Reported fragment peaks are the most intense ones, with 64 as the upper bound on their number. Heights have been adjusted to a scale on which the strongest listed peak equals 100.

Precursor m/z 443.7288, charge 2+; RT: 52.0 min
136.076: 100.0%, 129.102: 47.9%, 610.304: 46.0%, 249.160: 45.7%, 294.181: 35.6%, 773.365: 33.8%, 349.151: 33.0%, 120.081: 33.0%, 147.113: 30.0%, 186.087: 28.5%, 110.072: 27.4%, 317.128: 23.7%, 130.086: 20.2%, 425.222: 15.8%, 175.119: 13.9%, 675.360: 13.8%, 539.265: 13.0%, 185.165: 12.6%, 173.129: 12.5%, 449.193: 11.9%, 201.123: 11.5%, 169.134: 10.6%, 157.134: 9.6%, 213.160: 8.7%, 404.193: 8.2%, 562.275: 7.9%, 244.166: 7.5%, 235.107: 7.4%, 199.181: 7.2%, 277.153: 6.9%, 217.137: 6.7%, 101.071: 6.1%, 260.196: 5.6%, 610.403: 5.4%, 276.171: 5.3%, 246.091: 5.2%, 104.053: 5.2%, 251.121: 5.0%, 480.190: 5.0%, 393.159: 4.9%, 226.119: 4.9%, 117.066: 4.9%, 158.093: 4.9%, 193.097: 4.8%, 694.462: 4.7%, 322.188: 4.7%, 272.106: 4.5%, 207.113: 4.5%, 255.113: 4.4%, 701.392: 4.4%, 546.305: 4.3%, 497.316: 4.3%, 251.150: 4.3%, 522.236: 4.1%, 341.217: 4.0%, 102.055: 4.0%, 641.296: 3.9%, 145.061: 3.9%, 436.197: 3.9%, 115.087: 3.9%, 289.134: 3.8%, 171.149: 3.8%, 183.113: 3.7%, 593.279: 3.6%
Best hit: IYANMFK
Reliability: 99%
Modified residues: none | Molecular formula: C42H63N9O10S | Monoisotopic mass: 885.4419 Da | Share of listed intensity explained: 67% | Cleavages seen: 6 of 6 | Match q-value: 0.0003 | Protein's organism: Homo sapiens | Observed mass: 885.443 Da
Assigned peaks: imm. M = 104.053; imm. F = 120.081; y1-H2O = 129.102; y1-NH3 = 130.086; imm. Y = 136.076; y1 = 147.113; internal AN-CO = 158.093; internal AN = 186.087; internal YA-CO = 207.113; internal YA = 235.107; internal NM = 246.091; a2 = 249.160; y2-H2O = 276.171; b2 = 277.153; y2 = 294.181; internal ANM = 317.128; internal YAN = 349.151; internal NMF = 393.159; y3 = 425.222; internal YANM = 480.190; y4-NH3 = 522.236; y4 = 539.265; b5 = 593.279; y5 = 610.304; y6 = 773.365

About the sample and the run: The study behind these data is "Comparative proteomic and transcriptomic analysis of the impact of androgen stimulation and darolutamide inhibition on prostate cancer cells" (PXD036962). The sample was prepared from Homo sapiens. The peptides come from proteins digested with trypsin. The peptide ions were fragmented by HCD; the mass spectrometer was Q Exactive Plus.